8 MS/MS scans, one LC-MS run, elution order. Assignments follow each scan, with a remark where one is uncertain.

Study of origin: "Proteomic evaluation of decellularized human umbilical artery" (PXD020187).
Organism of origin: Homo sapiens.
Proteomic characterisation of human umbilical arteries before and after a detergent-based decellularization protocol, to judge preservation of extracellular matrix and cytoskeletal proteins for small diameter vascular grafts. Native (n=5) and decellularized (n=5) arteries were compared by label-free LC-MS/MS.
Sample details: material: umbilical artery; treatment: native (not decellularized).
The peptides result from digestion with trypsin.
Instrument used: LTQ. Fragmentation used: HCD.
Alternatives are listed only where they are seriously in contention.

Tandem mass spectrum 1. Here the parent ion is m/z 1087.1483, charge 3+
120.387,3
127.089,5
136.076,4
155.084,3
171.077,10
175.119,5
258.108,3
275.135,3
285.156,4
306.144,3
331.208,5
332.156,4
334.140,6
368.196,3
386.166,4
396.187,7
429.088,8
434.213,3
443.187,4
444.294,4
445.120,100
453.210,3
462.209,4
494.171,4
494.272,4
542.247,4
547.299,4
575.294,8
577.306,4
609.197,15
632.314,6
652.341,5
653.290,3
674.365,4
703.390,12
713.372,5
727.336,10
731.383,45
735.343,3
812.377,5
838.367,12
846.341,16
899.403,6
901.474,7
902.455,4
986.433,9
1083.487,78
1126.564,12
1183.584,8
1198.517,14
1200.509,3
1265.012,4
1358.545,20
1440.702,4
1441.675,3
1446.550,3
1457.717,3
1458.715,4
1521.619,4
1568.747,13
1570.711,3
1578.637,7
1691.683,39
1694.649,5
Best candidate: GPP[Oxidation]GHLGVP[Oxidation]GPQGP[Oxidation]SGQP[Oxidation]GYC[Carbamidomethyl]DPSSC[Carbamidomethyl]SAYGVR (55%); alternatively GP[Oxidation]PGHLGVP[Oxidation]GPQGP[Oxidation]SGQP[Oxidation]GYC[Carbamidomethyl]DPSSC[Carbamidomethyl]SAYGVR (15%)
These differ only in where the modification sits.
Peak identities (best match):
120.387,3 = n/a
127.089,5 = a(2)
136.076,4 = Y immonium
155.084,3 = b(2)
171.077,10 = internal-P[Oxidation]G
175.119,5 = y(1)
258.108,3 = internal-GP[Oxidation]S
275.135,3 = n/a
285.156,4 = n/a
306.144,3 = n/a
331.208,5 = y(3)
332.156,4 = n/a
334.140,6 = internal-P[Oxidation]GY
368.196,3 = n/a
386.166,4 = internal-QGP[Oxidation]S
396.187,7 = internal-P[Oxidation]GPQ
429.088,8 = n/a
434.213,3 = a(5)
443.187,4 = n/a
444.294,4 = n/a
445.120,100 = n/a
453.210,3 = internal-P[Oxidation]GPQG
462.209,4 = b(5)
494.171,4 = internal-P[Oxidation]GYC[Carbamidomethyl]
494.272,4 = y(4)
542.247,4 = y(10)(2+)
547.299,4 = a(6)
575.294,8 = b(6)
577.306,4 = internal-P[Oxidation]GHLGV
609.197,15 = internal-P[Oxidation]GYC[Carbamidomethyl]D
632.314,6 = b(7)
652.341,5 = y(6)
653.290,3 = n/a
674.365,4 = n/a
703.390,12 = a(8)
713.372,5 = b(8)-H2O
727.336,10 = n/a
731.383,45 = b(8)
735.343,3 = n/a
812.377,5 = y(7)
838.367,12 = n/a
846.341,16 = y(15)(2+)
899.403,6 = y(8)
901.474,7 = n/a
902.455,4 = n/a
986.433,9 = y(9)
1083.487,78 = y(10)
1126.564,12 = b(12)
1183.584,8 = b(13)
1198.517,14 = y(11)
1200.509,3 = n/a
1265.012,4 = y(24)(2+)
1358.545,20 = y(12)
1440.702,4 = n/a
1441.675,3 = n/a
1446.550,3 = n/a
1457.717,3 = n/a
1458.715,4 = n/a
1521.619,4 = y(13)
1568.747,13 = b(17)
1570.711,3 = n/a
1578.637,7 = y(14)
1691.683,39 = y(15)
1694.649,5 = n/a

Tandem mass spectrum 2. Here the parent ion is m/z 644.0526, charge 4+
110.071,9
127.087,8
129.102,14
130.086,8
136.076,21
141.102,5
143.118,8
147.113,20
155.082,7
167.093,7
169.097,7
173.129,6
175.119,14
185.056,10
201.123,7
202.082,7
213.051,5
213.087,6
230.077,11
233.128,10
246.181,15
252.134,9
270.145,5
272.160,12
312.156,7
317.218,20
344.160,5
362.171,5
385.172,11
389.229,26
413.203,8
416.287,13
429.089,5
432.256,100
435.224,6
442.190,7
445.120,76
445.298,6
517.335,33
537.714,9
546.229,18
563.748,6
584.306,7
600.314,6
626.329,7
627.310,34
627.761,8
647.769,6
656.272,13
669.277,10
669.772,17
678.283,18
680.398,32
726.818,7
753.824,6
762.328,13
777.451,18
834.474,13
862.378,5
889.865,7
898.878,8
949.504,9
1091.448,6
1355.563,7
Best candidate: DNGDGTH[Carbamidomethyl]TVHYTPATDGPYTVAVK (35%); alternatively DNGDGTHTVH[Carbamidomethyl]YTPATDGPYTVAVK (35%)
These differ only in where the modification sits.
Peak identities (best match):
110.071,9 = H immonium
127.087,8 = internal-GP-CO
129.102,14 = y(1)-H2O
130.086,8 = y(1)-NH3
136.076,21 = Y immonium
141.102,5 = internal-PA-CO
143.118,8 = n/a
147.113,20 = y(1)
155.082,7 = internal-GP
167.093,7 = n/a
169.097,7 = internal-PA
173.129,6 = internal-TV-CO
175.119,14 = n/a
185.056,10 = n/a
201.123,7 = internal-TV
202.082,7 = a(2)
213.051,5 = b(2)-NH3
213.087,6 = n/a
230.077,11 = b(2)
233.128,10 = n/a
246.181,15 = y(2)
252.134,9 = internal-TPA-H2O
270.145,5 = internal-TPA
272.160,12 = internal-TVA
312.156,7 = n/a
317.218,20 = y(3)
344.160,5 = internal-YTP-H2O
362.171,5 = internal-YTP
385.172,11 = internal-PATD
389.229,26 = y(7)(2+)
413.203,8 = n/a
416.287,13 = y(4)
429.089,5 = n/a
432.256,100 = n/a
435.224,6 = internal-YTVA
442.190,7 = internal-PATDG
445.120,76 = n/a
445.298,6 = n/a
517.335,33 = y(5)
537.714,9 = b(10)-NH3(2+)
546.229,18 = b(10)(2+)
563.748,6 = n/a
584.306,7 = n/a
600.314,6 = n/a
626.329,7 = n/a
627.310,34 = n/a
627.761,8 = b(11)(2+)
647.769,6 = n/a
656.272,13 = n/a
669.277,10 = b(12)-H2O(2+)
669.772,17 = b(12)-NH3(2+)
678.283,18 = b(12)(2+)
680.398,32 = y(6)
726.818,7 = b(13)(2+)
753.824,6 = n/a
762.328,13 = b(14)(2+)
777.451,18 = y(7)
834.474,13 = y(8)
862.378,5 = n/a
889.865,7 = b(17)-H2O(2+)
898.878,8 = b(17)(2+)
949.504,9 = y(9)
1091.448,6 = b(10)
1355.563,7 = b(12)

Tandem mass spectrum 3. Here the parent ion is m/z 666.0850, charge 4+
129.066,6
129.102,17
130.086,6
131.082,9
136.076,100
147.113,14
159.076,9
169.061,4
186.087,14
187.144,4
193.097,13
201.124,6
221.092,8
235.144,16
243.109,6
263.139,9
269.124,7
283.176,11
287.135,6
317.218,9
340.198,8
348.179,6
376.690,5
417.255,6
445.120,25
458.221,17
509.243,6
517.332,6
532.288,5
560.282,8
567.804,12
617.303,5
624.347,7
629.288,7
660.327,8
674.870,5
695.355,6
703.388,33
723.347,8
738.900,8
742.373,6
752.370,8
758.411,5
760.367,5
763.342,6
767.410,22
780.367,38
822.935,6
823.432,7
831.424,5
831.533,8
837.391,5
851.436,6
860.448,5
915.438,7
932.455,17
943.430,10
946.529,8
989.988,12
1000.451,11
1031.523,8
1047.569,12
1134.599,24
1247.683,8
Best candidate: [Carbamidomethyl]-YGPKGYGYGQGAGTLSTDKGESLGIK (50%); alternatively YGPK[Carbamidomethyl]GYGYGQGAGTLSTDKGESLGIK (25%)
These differ only in where the modification sits.
Peak identities (best match):
129.066,6 = internal-GA
129.102,17 = y(1)-H2O
130.086,6 = y(1)-NH3
131.082,9 = internal-GT-CO
136.076,100 = Y immonium
147.113,14 = y(1)
159.076,9 = internal-GT
169.061,4 = n/a
186.087,14 = internal-GQ
187.144,4 = n/a
193.097,13 = a(1)
201.124,6 = internal-LS
221.092,8 = b(1)
235.144,16 = n/a
243.109,6 = internal-GQG
263.139,9 = n/a
269.124,7 = n/a
283.176,11 = internal-GPK
287.135,6 = internal-GAGT
317.218,9 = y(3)
340.198,8 = internal-GPKG
348.179,6 = n/a
376.690,5 = n/a
417.255,6 = n/a
445.120,25 = n/a
458.221,17 = n/a
509.243,6 = n/a
517.332,6 = y(5)
532.288,5 = a(5)
560.282,8 = b(5)
567.804,12 = y(11)(2+)
617.303,5 = n/a
624.347,7 = y(12)(2+)
629.288,7 = n/a
660.327,8 = n/a
674.870,5 = y(13)(2+)
695.355,6 = a(6)
703.388,33 = n/a
723.347,8 = b(6)
738.900,8 = y(15)(2+)
742.373,6 = n/a
752.370,8 = a(7)
758.411,5 = y(16)-H2O(2+)
760.367,5 = n/a
763.342,6 = b(7)-NH3
767.410,22 = y(16)(2+)
780.367,38 = b(7)
822.935,6 = n/a
823.432,7 = n/a
831.424,5 = n/a
831.533,8 = n/a
837.391,5 = n/a
851.436,6 = y(18)-NH3(2+)
860.448,5 = n/a
915.438,7 = a(8)
932.455,17 = n/a
943.430,10 = b(8)
946.529,8 = y(9)
989.988,12 = n/a
1000.451,11 = b(9)
1031.523,8 = n/a
1047.569,12 = y(10)
1134.599,24 = y(11)
1247.683,8 = y(12)

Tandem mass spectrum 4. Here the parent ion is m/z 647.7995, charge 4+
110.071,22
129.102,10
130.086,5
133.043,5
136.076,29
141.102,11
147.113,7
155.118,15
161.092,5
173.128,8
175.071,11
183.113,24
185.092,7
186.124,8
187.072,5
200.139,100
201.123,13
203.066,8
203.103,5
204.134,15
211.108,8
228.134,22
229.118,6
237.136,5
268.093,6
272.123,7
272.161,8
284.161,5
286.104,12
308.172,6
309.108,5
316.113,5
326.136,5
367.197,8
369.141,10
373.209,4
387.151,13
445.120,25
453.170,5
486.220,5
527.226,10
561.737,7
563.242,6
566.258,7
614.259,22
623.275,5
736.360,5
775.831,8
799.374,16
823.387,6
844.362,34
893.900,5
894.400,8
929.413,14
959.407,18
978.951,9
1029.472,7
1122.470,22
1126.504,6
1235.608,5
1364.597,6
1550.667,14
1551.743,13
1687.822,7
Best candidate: NLDSTTVAVHGEEIYC[Carbamidomethyl]K[Carbamidomethyl]SC[Carbamidomethyl]YGK (90%)
Formula: C109H170N30O39S2
Order taken from the database: N1-L2, D3-T5, G11-E12, E13-I14
Peak identities:
110.071,22 = H immonium
129.102,10 = y(1)-H2O
130.086,5 = y(1)-NH3
133.043,5 = C(cam) immonium
136.076,29 = Y immonium
141.102,11 = n/a
147.113,7 = y(1)
155.118,15 = n/a
161.092,5 = n/a
173.128,8 = internal-TV-CO
175.071,11 = internal-DS-CO
183.113,24 = internal-TV-H2O
185.092,7 = internal-TT-H2O
186.124,8 = y(2)-H2O
187.072,5 = internal-GE
200.139,100 = a(2)
201.123,13 = internal-TV
203.066,8 = internal-DS
203.103,5 = internal-TT
204.134,15 = y(2)
211.108,8 = b(2)-NH3
228.134,22 = b(2)
229.118,6 = internal-LD
237.136,5 = internal-VH
268.093,6 = n/a
272.123,7 = n/a
272.161,8 = internal-TVA
284.161,5 = n/a
286.104,12 = n/a
308.172,6 = internal-AVH
309.108,5 = n/a
316.113,5 = internal-GEE
326.136,5 = b(3)-NH3
367.197,8 = y(3)
369.141,10 = n/a
373.209,4 = internal-TTVA
387.151,13 = n/a
445.120,25 = n/a
453.170,5 = internal-HGEE
486.220,5 = n/a
527.226,10 = y(4)
561.737,7 = y(8)(2+)
563.242,6 = y(13)(3+)
566.258,7 = n/a
614.259,22 = y(5)
623.275,5 = n/a
736.360,5 = n/a
775.831,8 = y(12)(2+)
799.374,16 = y(6)
823.387,6 = n/a
844.362,34 = y(13)(2+)
893.900,5 = y(14)(2+)
894.400,8 = y(14)(2+) M+1
929.413,14 = y(15)(2+)
959.407,18 = y(7)
978.951,9 = y(16)(2+)
1029.472,7 = y(17)(2+)
1122.470,22 = y(8)
1126.504,6 = n/a
1235.608,5 = n/a
1364.597,6 = y(10)
1550.667,14 = y(12)
1551.743,13 = n/a
1687.822,7 = n/a

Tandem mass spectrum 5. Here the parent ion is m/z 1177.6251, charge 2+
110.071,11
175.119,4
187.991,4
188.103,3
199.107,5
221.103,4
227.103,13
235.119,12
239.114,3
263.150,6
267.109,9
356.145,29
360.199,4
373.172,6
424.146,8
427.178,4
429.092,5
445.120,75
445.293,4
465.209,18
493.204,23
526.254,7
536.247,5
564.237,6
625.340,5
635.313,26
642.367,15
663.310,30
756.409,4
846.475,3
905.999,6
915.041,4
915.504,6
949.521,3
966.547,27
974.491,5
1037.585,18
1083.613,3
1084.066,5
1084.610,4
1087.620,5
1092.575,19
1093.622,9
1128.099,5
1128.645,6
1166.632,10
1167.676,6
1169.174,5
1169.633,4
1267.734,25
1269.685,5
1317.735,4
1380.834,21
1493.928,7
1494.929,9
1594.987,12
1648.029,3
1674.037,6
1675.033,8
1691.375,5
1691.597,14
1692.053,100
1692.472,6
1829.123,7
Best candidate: VAPEEHPTLLTEAPLNPK[Carbamidomethyl]ANR (75%)
Peak identities:
110.071,11 = H immonium
175.119,4 = y(1)
187.991,4 = n/a
188.103,3 = n/a
199.107,5 = n/a
221.103,4 = n/a
227.103,13 = n/a
235.119,12 = n/a
239.114,3 = n/a
263.150,6 = n/a
267.109,9 = n/a
356.145,29 = internal-PEE
360.199,4 = y(3)
373.172,6 = n/a
424.146,8 = n/a
427.178,4 = n/a
429.092,5 = n/a
445.120,75 = n/a
445.293,4 = n/a
465.209,18 = internal-EHPT
493.204,23 = internal-PEEH
526.254,7 = b(5)
536.247,5 = n/a
564.237,6 = n/a
625.340,5 = y(5)-NH3
635.313,26 = a(6)
642.367,15 = y(5)
663.310,30 = b(6)
756.409,4 = y(6)
846.475,3 = y(15)(2+)
905.999,6 = y(16)-H2O(2+)
915.041,4 = n/a
915.504,6 = n/a
949.521,3 = y(8)-NH3
966.547,27 = y(8)
974.491,5 = b(9)
1037.585,18 = y(9)
1083.613,3 = n/a
1084.066,5 = y(19)-NH3(2+)
1084.610,4 = n/a
1087.620,5 = n/a
1092.575,19 = y(19)(2+)
1093.622,9 = n/a
1128.099,5 = y(20)(2+)
1128.645,6 = n/a
1166.632,10 = y(10)
1167.676,6 = n/a
1169.174,5 = n/a
1169.633,4 = n/a
1267.734,25 = n/a
1269.685,5 = n/a
1317.735,4 = n/a
1380.834,21 = n/a
1493.928,7 = n/a
1494.929,9 = n/a
1594.987,12 = n/a
1648.029,3 = n/a
1674.037,6 = n/a
1675.033,8 = n/a
1691.375,5 = n/a
1691.597,14 = n/a
1692.053,100 = n/a
1692.472,6 = n/a
1829.123,7 = n/a

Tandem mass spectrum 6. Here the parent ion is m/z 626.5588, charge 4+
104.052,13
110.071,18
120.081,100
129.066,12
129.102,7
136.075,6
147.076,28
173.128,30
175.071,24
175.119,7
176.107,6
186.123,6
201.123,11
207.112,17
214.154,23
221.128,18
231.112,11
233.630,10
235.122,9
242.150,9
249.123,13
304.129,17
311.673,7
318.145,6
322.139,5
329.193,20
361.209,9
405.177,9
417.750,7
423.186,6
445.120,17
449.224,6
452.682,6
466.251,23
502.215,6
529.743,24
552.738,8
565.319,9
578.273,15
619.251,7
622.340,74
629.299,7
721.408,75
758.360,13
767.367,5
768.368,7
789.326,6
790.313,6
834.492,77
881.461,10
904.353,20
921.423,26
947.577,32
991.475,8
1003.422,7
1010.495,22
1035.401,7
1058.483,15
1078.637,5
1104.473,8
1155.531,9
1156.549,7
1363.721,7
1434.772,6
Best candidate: SSFTVDC[Carbamidomethyl]SK[Carbamidomethyl]AGNNMLLVGVHGPR (65%)
Peak identities:
104.052,13 = M immonium
110.071,18 = H immonium
120.081,100 = F immonium
129.066,12 = internal-AG
129.102,7 = n/a
136.075,6 = n/a
147.076,28 = a(2)
173.128,30 = internal-TV-CO
175.071,24 = b(2)
175.119,7 = y(1)
176.107,6 = n/a
186.123,6 = n/a
201.123,11 = internal-TV
207.112,17 = n/a
214.154,23 = n/a
221.128,18 = internal-FT-CO
231.112,11 = internal-FT-H2O
233.630,10 = y(4)(2+)
235.122,9 = n/a
242.150,9 = n/a
249.123,13 = internal-FT
304.129,17 = b(3)-H2O
311.673,7 = y(6)(2+)
318.145,6 = n/a
322.139,5 = b(3)
329.193,20 = y(3)
361.209,9 = y(7)(2+)
405.177,9 = b(4)-H2O
417.750,7 = y(8)(2+)
423.186,6 = b(4)
445.120,17 = n/a
449.224,6 = y(4)-NH3
452.682,6 = n/a
466.251,23 = y(4)
502.215,6 = n/a
529.743,24 = n/a
552.738,8 = n/a
565.319,9 = y(5)
578.273,15 = n/a
619.251,7 = n/a
622.340,74 = y(6)
629.299,7 = n/a
721.408,75 = y(7)
758.360,13 = n/a
767.367,5 = n/a
768.368,7 = n/a
789.326,6 = n/a
790.313,6 = n/a
834.492,77 = y(8)
881.461,10 = n/a
904.353,20 = n/a
921.423,26 = n/a
947.577,32 = y(9)
991.475,8 = n/a
1003.422,7 = n/a
1010.495,22 = n/a
1035.401,7 = n/a
1058.483,15 = n/a
1078.637,5 = n/a
1104.473,8 = n/a
1155.531,9 = n/a
1156.549,7 = b(22)-NH3(2+)
1363.721,7 = y(13)
1434.772,6 = y(14)

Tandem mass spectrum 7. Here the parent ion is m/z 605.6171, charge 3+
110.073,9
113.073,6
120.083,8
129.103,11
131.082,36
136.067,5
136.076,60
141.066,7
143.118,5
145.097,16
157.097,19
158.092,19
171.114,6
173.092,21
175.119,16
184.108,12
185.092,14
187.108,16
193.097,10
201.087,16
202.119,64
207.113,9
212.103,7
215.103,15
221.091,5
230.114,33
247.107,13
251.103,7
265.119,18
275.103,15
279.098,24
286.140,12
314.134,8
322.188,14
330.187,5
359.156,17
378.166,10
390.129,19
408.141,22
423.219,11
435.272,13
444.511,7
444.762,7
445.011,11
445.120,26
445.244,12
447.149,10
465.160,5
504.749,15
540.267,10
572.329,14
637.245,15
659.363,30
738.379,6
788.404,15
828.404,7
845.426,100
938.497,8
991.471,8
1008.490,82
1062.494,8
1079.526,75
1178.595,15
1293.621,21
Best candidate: [Carbamidomethyl]-TAEYDVAYGESHLFR (75%)
Peak identities:
110.073,9 = H immonium
113.073,6 = n/a
120.083,8 = F immonium
129.103,11 = n/a
131.082,36 = a(1)
136.067,5 = n/a
136.076,60 = Y immonium
141.066,7 = n/a
143.118,5 = internal-VA-CO
145.097,16 = n/a
157.097,19 = n/a
158.092,19 = y(1)-NH3
171.114,6 = internal-VA
173.092,21 = internal-AE-CO
175.119,16 = y(1)
184.108,12 = n/a
185.092,14 = n/a
187.108,16 = internal-DV-CO
193.097,10 = internal-YG-CO
201.087,16 = internal-AE
202.119,64 = a(2)
207.113,9 = n/a
212.103,7 = b(2)-H2O
215.103,15 = internal-DV
221.091,5 = internal-YG
230.114,33 = b(2)
247.107,13 = n/a
251.103,7 = internal-YD-CO
265.119,18 = n/a
275.103,15 = n/a
279.098,24 = internal-YD
286.140,12 = internal-DVA
314.134,8 = n/a
322.188,14 = y(2)
330.187,5 = y(5)(2+)
359.156,17 = b(3)
378.166,10 = internal-YDV
390.129,19 = internal-EYD-H2O
408.141,22 = internal-EYD
423.219,11 = y(7)(2+)
435.272,13 = y(3)
444.511,7 = n/a
444.762,7 = n/a
445.011,11 = n/a
445.120,26 = n/a
445.244,12 = n/a
447.149,10 = n/a
465.160,5 = n/a
504.749,15 = y(8)(2+)
540.267,10 = y(9)(2+)
572.329,14 = y(4)
637.245,15 = b(5)
659.363,30 = y(5)
738.379,6 = n/a
788.404,15 = y(6)
828.404,7 = y(7)-NH3
845.426,100 = y(7)
938.497,8 = n/a
991.471,8 = y(8)-NH3
1008.490,82 = y(8)
1062.494,8 = y(9)-NH3
1079.526,75 = y(9)
1178.595,15 = y(10)
1293.621,21 = y(11)

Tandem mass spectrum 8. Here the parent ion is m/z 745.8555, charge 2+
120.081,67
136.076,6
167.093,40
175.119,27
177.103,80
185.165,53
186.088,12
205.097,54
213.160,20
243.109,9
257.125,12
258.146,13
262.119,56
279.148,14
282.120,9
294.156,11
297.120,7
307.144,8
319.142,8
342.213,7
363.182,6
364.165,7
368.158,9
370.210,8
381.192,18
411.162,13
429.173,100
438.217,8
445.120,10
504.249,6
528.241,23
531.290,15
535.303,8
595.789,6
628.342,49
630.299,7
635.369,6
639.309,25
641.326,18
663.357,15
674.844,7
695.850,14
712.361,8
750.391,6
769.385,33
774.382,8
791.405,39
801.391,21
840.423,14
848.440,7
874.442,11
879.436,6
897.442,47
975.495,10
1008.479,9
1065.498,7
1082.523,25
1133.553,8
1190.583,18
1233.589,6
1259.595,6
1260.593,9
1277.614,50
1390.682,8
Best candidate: GFGFGQGAGALVH[Carbamidomethyl]SE (70%); alternatively GFGFGQGAGALVHSE[Carbamidomethyl] (5%)
These differ only in where the modification sits.
Peak identities (best match):
120.081,67 = F immonium
136.076,6 = n/a
167.093,40 = n/a
175.119,27 = n/a
177.103,80 = a(2)
185.165,53 = internal-LV-CO
186.088,12 = internal-GQ
205.097,54 = b(2)
213.160,20 = internal-LV
243.109,9 = internal-GQG
257.125,12 = internal-QGA
258.146,13 = n/a
262.119,56 = b(3)
279.148,14 = n/a
282.120,9 = internal-H[Carbamidomethyl]S
294.156,11 = internal-VH[Carbamidomethyl]
297.120,7 = n/a
307.144,8 = n/a
319.142,8 = n/a
342.213,7 = n/a
363.182,6 = n/a
364.165,7 = n/a
368.158,9 = n/a
370.210,8 = n/a
381.192,18 = internal-VH[Carbamidomethyl]S
411.162,13 = y(3)-H2O
429.173,100 = y(3)
438.217,8 = n/a
445.120,10 = n/a
504.249,6 = y(10)-H2O(2+)
528.241,23 = y(4)
531.290,15 = n/a
535.303,8 = n/a
595.789,6 = n/a
628.342,49 = n/a
630.299,7 = n/a
635.369,6 = n/a
639.309,25 = n/a
641.326,18 = y(5)
663.357,15 = n/a
674.844,7 = n/a
695.850,14 = n/a
712.361,8 = y(6)
750.391,6 = n/a
769.385,33 = y(7)
774.382,8 = n/a
791.405,39 = n/a
801.391,21 = n/a
840.423,14 = y(8)
848.440,7 = n/a
874.442,11 = n/a
879.436,6 = y(9)-H2O
897.442,47 = y(9)
975.495,10 = n/a
1008.479,9 = y(10)-NH3
1065.498,7 = y(11)-NH3
1082.523,25 = y(11)
1133.553,8 = n/a
1190.583,18 = n/a
1233.589,6 = n/a
1259.595,6 = n/a
1260.593,9 = n/a
1277.614,50 = n/a
1390.682,8 = n/a